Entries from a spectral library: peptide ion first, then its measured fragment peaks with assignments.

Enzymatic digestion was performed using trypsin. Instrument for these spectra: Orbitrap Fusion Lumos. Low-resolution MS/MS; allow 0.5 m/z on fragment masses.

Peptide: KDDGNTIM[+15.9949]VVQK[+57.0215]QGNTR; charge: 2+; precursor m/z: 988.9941
[
(129.17 0.17)
(169.23 0.06)
(175.13 0.09) y1
(314.15 0.07)
(315.25 0.09)
(357.38 0.10)
(358.97 0.12)
(370.20 0.06)
(373.22 0.07) y3-NH3
(447.31 0.22) y4
(460.39 0.06)
(468.35 0.07)
(470.48 0.14)
(471.64 0.08)
(498.41 0.06)
(499.43 0.08)
(501.26 0.06)
(503.26 0.11)
(513.37 0.10) b5-NH3
(515.63 0.08)
(522.28 0.07)
(524.29 0.11)
(530.27 0.18) b5
(543.18 0.07)
(549.48 0.06)
(575.43 0.21) y5
(595.34 0.06)
(631.30 0.10) b6
(685.51 0.11)
(686.59 0.15)
(708.68 0.07)
(716.35 0.08)
(726.55 0.07) b7-H2O
(744.46 0.16) b7
(760.61 0.25) y6
(778.11 0.07)
(798.52 0.07)
(827.08 0.10)
(837.38 0.07)
(870.74 0.10)
(872.05 0.08)
(879.59 0.08)
(888.52 0.36) y7
(889.50 0.08) y7 iso1
(891.58 0.11) b8
(901.64 0.11)
(914.54 0.17)
(915.43 0.16)
(916.33 0.09)
(925.37 0.10) y16++
(926.63 0.12)
(942.23 0.09)
(944.65 0.07)
(947.97 0.09)
(948.96 0.10)
(957.17 1.00)
(958.09 0.10)
(970.74 0.31)
(971.58 0.48)
(972.51 0.09)
(980.23 0.43) prec-H2O++
(1086.79 0.28) y9
(1169.66 0.35)
(1233.63 0.07) y10
]
Conf.: 90%